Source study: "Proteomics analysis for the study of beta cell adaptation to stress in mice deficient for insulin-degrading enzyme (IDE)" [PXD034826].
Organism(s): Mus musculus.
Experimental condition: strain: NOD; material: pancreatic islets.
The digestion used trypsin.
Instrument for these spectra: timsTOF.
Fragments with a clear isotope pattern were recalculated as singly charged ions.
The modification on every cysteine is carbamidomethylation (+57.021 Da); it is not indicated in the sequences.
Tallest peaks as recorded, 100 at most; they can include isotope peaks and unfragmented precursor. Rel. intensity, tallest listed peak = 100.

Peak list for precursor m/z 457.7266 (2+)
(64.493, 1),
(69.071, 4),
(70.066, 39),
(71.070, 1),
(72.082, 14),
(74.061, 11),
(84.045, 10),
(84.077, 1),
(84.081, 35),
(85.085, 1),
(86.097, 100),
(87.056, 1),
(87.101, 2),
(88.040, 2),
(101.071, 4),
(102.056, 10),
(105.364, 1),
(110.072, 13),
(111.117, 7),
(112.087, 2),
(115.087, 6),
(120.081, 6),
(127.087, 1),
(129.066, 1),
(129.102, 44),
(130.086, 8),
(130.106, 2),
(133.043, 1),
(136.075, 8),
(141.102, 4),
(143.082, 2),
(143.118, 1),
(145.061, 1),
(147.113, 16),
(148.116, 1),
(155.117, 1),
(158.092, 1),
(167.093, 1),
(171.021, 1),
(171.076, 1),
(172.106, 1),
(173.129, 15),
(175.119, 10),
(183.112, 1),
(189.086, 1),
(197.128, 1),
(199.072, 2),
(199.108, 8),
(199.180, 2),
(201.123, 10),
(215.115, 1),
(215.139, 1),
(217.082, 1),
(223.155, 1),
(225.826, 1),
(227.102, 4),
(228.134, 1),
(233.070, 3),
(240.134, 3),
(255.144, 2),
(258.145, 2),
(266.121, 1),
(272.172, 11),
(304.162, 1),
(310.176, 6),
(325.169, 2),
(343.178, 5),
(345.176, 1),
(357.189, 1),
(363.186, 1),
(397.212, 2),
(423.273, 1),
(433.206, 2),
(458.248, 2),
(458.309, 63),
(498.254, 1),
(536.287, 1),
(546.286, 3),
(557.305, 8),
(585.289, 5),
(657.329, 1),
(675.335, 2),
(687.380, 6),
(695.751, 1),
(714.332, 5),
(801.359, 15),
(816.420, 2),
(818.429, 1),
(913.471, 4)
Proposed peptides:
  LSESTSYK (prob. 99%)
Modified residues: none | Chemical formula: C39H63N9O16 | Matched intensity: 52% | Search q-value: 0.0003 | Protein: Fibronectin type-III domain-containing protein 3A (Fndc3a, Q8BX90) | Location: 1013-1020
Assignments: [(147.113, "y1+"), (310.176, "y2+"), (397.212, "y3+"), (498.254, "y4+"), (585.289, "y5+"), (714.332, "y6+"), (801.359, "y7+"), (201.123, "b2+"), (129.102, "y1-H2O+"), (130.086, "y1-NH3+"), (183.112, "b2-H2O+"), (173.129, "a2+"), (74.061, "immonium T"), (84.045, "immonium E-H2O"), (84.081, "immonium K-NH3"), (86.097, "immonium L/I"), (102.056, "immonium E"), (136.075, "immonium Y"), (85.085, "immonium K-NH3 isotope"), (87.101, "immonium L/I isotope"), (130.106, "y1-H2O+ isotope"), (148.116, "y1+ isotope")]